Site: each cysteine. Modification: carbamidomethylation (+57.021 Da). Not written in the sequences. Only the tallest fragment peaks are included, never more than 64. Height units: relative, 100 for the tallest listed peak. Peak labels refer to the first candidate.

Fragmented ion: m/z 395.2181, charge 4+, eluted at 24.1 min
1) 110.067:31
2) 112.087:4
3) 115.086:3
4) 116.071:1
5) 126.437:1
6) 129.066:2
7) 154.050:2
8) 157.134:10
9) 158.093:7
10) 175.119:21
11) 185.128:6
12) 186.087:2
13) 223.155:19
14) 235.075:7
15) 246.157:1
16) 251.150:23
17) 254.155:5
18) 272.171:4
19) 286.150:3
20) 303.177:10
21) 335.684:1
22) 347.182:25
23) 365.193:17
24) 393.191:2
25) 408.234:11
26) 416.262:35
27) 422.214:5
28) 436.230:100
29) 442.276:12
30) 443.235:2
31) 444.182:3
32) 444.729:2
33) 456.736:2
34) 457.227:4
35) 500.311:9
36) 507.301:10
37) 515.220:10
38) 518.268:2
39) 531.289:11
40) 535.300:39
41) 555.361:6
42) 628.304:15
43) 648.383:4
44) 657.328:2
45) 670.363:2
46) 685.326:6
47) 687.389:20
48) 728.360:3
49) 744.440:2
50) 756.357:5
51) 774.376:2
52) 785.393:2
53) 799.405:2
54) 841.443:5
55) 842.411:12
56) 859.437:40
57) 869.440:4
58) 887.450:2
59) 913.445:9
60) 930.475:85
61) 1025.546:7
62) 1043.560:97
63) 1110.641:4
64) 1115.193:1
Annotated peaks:
175.119 y1
246.157 y2
303.177 y3
416.262 y4
531.289 y5
687.389 y6
859.437 y8
930.475 y9
1043.560 y10
251.150 b2
365.193 b3
436.230 b4
535.300 b5
648.383 b6
158.093 y1-NH3
286.150 y3-NH3
670.363 y6-NH3
335.684 y6-NH3²⁺
785.393 y7-NH3
842.411 y8-NH3
913.445 y9-NH3
456.736 y9-H2O²⁺
457.227 y9-NH3²⁺
1025.546 y10-H2O
347.182 b3-H2O
518.268 b5-NH3
223.155 a2
408.234 a4
507.301 a5
129.066 internal AG
157.134 internal LA-CO
185.128 internal LA
186.087 internal NA
444.182 internal GDRD
112.087 Imm-R-NH3
Putative peptide: HINAVLAGDRDIGAR, 99%
Mods: none
Elemental formula: C66H112N24O21
Calculated mass: 1576.8434 Da
Bonds covered: 12 of 14
Observed mass: 1576.843 Da

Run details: Organism(s): Sordaria macrospora. Recorded for this sample: strain: R19027 (wild type); genotype: wild type; genome: PRJNA391581; material: mycelium; time: 7 days; medium: BMM liquid medium; method: trypsin digestion, pH 8. Digestion: trypsin.